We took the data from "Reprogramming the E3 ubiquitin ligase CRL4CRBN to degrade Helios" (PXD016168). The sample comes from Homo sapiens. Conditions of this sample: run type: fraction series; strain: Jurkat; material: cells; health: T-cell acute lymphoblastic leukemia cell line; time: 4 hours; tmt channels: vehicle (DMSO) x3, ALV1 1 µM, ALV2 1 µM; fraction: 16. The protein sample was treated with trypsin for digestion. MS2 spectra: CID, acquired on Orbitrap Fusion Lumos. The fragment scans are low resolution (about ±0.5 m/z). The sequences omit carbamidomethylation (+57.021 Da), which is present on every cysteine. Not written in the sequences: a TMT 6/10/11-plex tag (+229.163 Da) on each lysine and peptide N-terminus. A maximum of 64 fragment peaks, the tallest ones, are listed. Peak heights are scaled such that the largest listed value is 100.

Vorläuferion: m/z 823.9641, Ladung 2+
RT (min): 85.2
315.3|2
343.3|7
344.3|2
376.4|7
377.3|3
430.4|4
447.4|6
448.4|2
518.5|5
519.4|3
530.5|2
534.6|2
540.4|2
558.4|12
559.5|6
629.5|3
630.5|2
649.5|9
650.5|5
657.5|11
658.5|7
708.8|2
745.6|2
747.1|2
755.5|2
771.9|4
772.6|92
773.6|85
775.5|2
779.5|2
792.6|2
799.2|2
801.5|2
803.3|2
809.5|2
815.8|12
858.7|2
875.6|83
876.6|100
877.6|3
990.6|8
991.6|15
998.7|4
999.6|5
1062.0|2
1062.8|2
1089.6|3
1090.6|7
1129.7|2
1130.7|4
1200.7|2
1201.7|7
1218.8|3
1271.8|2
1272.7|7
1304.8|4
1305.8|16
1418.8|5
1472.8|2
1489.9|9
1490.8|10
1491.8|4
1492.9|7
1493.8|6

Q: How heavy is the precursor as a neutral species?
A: 1645.914 Da; that is (m/z − 1.00728) times 2.

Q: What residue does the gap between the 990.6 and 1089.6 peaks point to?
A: Gap 99.0: valine (V), residue mass 99.1.

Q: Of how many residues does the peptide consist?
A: The peptide has 11 residues.

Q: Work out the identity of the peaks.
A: y1 at 376.4, y2 at 447.4, y3 at 518.5, y4 at 649.5, y6 at 875.6, y7 at 990.6, y8 at 1089.6, y10 at 1304.8, b1 at 343.3, b3 at 558.4, b4 at 657.5, b5 at 772.6, b7 at 998.7, b8 at 1129.7, b10 at 1271.8, b3-H2O at 540.4, b5-NH3 at 755.5, a1 at 315.3, a3 at 530.5, a4 at 629.5, precursor-NH3++ at 815.8, y1 isotope at 377.3, y2 isotope at 448.4

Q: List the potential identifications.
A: LSQVDPEMAAK (confidence 99%)

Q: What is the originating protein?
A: tRNA dimethylallyltransferase (TRIT1, Q9H3H1), residues 166 to 176.